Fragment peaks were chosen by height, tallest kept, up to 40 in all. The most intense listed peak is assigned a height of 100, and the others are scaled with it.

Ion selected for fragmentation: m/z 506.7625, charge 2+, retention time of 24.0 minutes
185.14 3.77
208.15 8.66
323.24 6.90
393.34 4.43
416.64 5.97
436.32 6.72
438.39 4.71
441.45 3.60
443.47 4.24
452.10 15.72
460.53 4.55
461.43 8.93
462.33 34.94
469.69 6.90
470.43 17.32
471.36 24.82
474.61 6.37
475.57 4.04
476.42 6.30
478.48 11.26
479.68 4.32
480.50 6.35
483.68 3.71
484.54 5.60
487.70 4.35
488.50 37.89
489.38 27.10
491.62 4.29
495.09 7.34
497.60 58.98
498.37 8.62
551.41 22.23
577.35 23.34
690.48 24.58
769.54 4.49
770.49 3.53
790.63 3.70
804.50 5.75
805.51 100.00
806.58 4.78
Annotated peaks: y1 +R(+10) at 185.14 | y3 +NY at 462.33 | y4 +D at 577.35 | y5 +I at 690.48 | y6 +D at 805.51 | y7++ +K(+8) at 471.36 | b2 +AK(+8) at 208.15 | b3 +D at 323.24 | b4 +I at 436.32 | b5 +D at 551.41 | p-H2O++ at 497.60 | y6 M+1 at 806.58
Peptide call: AK(+8)DIDNYR(+10) (prob. 99%)
PTMs: a heavy SILAC label on K2 and a heavy SILAC label on R8
Chemical formula: C30[13C]12H67N7[15N]6O15
Mass error: +0.0 ppm
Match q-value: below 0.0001
Species: Staphylococcus aureus
Measured neutral mass: 1011.510 Da

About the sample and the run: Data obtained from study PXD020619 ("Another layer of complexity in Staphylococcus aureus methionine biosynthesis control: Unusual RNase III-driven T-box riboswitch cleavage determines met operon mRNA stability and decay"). Derived from Staphylococcus aureus subsp. aureus str. Newman. The protease used was trypsin. Fragmentation type: CID. Low-resolution MS/MS; allow 0.5 m/z on fragment masses.